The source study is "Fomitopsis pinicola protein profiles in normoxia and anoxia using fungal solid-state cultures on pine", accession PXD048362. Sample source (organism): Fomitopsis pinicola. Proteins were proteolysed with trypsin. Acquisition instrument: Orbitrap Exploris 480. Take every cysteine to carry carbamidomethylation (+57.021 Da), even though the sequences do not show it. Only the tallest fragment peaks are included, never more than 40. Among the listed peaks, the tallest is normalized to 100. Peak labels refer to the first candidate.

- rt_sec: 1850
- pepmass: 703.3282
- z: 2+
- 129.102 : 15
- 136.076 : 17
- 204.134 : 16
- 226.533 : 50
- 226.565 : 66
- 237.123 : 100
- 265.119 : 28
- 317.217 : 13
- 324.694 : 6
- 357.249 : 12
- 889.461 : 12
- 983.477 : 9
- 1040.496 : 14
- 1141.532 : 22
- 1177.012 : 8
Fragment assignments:
a2	237.123
b2	265.119
y11	1141.532
imm Y	136.076
y2	204.134
y1-H2O	129.102
y10	1040.496
y3	317.217
y9	983.477
Call: TYTGGTSEEYLGK, probable, 90%
Modifications: none; Error: +0.7 ppm; Backbone bonds with an ion: 5 of 12; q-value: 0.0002; Precursor neutral mass: 1404.642 Da